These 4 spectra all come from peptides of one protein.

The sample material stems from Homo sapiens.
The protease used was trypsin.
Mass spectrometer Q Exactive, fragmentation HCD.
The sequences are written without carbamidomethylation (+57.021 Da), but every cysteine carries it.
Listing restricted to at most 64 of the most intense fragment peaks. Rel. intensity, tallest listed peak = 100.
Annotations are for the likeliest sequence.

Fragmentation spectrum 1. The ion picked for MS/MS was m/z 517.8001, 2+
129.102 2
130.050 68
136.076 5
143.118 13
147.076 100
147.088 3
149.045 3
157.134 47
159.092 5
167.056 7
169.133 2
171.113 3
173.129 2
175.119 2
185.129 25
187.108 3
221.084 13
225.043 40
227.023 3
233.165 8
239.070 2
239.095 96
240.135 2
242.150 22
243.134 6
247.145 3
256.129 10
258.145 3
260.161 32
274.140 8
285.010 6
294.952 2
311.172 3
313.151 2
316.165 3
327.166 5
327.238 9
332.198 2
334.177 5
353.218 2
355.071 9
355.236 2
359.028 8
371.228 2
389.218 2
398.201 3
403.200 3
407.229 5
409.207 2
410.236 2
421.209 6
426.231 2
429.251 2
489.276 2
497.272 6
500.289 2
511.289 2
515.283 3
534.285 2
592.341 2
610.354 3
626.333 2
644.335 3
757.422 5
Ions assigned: 147.076 -> y1 +Q | 260.161 -> y2 +L | 407.229 -> y3 +F | 185.129 -> b2 +AL | 242.150 -> b3 +G | 355.236 -> b4 +I | 130.050 -> y1-17 | 243.134 -> y2-17 | 389.218 -> y3-18 | 489.276 -> y4-17 | 511.289 -> b6-18 | 610.354 -> b7-18 | 757.422 -> b8-18 | 157.134 -> a2 | 327.238 -> a4 | 143.118 -> internal LG-28 | 171.113 -> internal LG | 187.108 -> internal SV | 240.135 -> internal GIS-18 | 247.145 -> internal VF | 256.129 -> internal SSV-18 | 258.145 -> internal GIS | 274.140 -> internal SSV | 316.165 -> internal SVF-18 | 334.177 -> internal SVF | 371.228 -> internal LGIS | 421.209 -> internal SSVF
Best candidate: ALGISSVFLQ, probability 0.99

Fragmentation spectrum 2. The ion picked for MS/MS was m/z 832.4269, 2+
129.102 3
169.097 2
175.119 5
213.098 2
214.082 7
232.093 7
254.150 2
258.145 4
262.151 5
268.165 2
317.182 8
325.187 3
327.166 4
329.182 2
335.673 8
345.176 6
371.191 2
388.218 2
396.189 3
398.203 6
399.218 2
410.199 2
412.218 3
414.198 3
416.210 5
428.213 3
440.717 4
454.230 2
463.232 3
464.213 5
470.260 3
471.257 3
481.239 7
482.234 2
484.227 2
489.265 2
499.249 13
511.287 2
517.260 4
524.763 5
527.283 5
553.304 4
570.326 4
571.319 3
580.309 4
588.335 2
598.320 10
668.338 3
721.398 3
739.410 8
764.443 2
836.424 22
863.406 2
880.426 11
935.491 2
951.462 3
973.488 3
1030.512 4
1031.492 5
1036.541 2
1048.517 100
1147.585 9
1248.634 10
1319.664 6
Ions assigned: 213.098 -> y2 +HG | 484.227 -> y4 +RD | 880.426 -> y8 | 440.717 -> y8^2 | 951.462 -> y9 +A | 1048.517 -> y10 +P | 524.763 -> y10^2 | 1147.585 -> y11 +V | 1248.634 -> y12 +T | 1319.664 -> y13 +A | 232.093 -> b3 +SSG | 345.176 -> b4 +L | 416.210 -> b5 +A | 517.260 -> b6 +T | 863.406 -> y8-17 | 1030.512 -> y10-18 | 1031.492 -> y10-17 | 214.082 -> b3-18 | 327.166 -> b4-18 | 398.203 -> b5-18 | 499.249 -> b6-18 | 598.320 -> b7-18 | 317.182 -> a4 | 388.218 -> a5 | 489.265 -> a6 | 169.097 -> internal PA | 258.145 -> internal SGL | 268.165 -> internal VPA | 329.182 -> internal SGLA | 668.338 -> internal PGLERD
Best candidate: SSGLATVPAPGLERDHG, probability 0.99

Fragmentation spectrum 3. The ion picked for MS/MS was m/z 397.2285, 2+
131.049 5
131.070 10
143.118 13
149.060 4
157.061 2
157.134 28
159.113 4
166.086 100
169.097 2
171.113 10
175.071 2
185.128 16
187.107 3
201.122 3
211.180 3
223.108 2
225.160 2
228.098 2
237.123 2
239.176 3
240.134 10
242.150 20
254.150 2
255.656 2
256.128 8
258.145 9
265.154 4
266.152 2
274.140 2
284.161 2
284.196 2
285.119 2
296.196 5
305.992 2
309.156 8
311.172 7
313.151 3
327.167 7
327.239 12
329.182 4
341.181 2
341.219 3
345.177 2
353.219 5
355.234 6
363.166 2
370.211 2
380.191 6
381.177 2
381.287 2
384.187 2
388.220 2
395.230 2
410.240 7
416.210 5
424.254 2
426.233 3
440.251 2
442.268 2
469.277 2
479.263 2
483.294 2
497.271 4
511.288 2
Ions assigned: 166.086 -> y1 +F | 265.154 -> y2 +V | 185.128 -> b2 +AL | 242.150 -> b3 +G | 355.234 -> b4 +I | 442.268 -> b5 +S | 424.254 -> b5-18 | 511.288 -> b6-18 | 157.134 -> a2 | 327.239 -> a4 | 388.220 -> p-18^2 | 143.118 -> internal LG-28 | 157.061 -> internal SS-18 | 159.113 -> internal SV-28 | 169.097 -> internal SV-18 | 171.113 -> internal LG | 175.071 -> internal SS | 187.107 -> internal SV | 201.122 -> internal IS | 240.134 -> internal GIS-18 | 256.128 -> internal SSV-18 | 258.145 -> internal GIS | 274.140 -> internal SSV | 284.196 -> internal LGI | 345.177 -> internal GISS
Best candidate: ALGISSVF, probability 0.98

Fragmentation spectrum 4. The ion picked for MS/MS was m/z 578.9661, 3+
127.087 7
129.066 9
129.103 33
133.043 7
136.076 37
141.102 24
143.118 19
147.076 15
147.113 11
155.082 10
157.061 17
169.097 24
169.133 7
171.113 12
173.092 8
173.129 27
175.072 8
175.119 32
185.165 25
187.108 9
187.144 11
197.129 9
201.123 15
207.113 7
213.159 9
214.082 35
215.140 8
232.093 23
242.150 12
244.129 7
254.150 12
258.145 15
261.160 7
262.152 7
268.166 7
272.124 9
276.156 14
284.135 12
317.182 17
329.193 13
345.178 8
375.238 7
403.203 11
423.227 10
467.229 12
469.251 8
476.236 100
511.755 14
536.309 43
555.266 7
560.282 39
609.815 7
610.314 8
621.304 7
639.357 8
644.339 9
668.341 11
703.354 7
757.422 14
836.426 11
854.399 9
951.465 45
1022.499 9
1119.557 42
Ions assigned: 147.076 -> y2 +GA | 284.135 -> y3 +H | 555.266 -> y5 +RD | 951.465 -> y9 | 476.236 -> y9^2 | 1022.499 -> y10 +A | 511.755 -> y10^2 | 1119.557 -> y11 +P | 560.282 -> y11^2 | 609.815 -> y12^2 +V | 175.072 -> b2 +SS | 232.093 -> b3 +G | 345.178 -> b4 +L | 129.066 -> y2-18 | 467.229 -> y9-18^2 | 157.061 -> b2-18 | 214.082 -> b3-18 | 317.182 -> a4 | 242.150 -> internal GLA | 258.145 -> internal SGL | 268.166 -> internal VPA | 668.341 -> internal PGLERD | 610.314 -> y12^2 iso1
Best candidate: SSGLATVPAPGLERDHGA, probability 0.99

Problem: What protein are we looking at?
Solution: Phakinin (BFSP2, Q13515).

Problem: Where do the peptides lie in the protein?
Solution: ALGISSVF (77-84), ALGISSVFLQ (77-86), SSGLATVPAPGLERDHG (90-106), SSGLATVPAPGLERDHGA (90-107).

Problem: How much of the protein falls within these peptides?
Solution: 28 of 415 residues; coverage 7%.